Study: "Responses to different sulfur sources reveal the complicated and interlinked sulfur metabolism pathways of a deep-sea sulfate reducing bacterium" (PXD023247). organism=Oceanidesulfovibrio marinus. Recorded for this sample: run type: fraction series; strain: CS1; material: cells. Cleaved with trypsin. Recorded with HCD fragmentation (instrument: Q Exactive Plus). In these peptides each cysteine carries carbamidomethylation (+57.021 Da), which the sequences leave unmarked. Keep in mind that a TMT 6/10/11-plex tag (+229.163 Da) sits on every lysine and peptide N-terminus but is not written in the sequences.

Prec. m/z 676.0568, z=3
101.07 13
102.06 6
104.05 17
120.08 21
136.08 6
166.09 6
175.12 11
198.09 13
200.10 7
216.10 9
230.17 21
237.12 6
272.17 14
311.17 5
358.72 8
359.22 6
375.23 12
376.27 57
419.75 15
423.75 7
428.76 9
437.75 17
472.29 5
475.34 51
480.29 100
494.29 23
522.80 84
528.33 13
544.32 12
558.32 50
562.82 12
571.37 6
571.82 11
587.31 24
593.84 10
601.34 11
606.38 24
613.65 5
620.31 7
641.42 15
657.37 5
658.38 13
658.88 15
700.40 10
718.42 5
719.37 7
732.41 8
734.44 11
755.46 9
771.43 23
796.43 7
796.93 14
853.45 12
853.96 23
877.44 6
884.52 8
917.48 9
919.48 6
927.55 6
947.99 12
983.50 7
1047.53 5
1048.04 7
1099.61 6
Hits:
- NLALNTANTLALPDSLR - 0.90
PTMs: only the fixed ones
Chemical formula: C85[13C]4H153N24[15N]O28
Error: +3.2 ppm
Intensity explained: 17%
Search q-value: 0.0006
Residues the ladder does not order: N1-A3, T6-A7, N8-T9, P13-D14, S15-L16
Ion assignments: y1 (175.12); intact tag (230.17); y4-NH3++ (237.12); y3 (375.23); b3 (528.33); y5 (587.31); b4 (641.42); y6 (700.40); b5 (755.46); y7 (771.43); y8 (884.52); b7 (927.55); y10 (1099.61)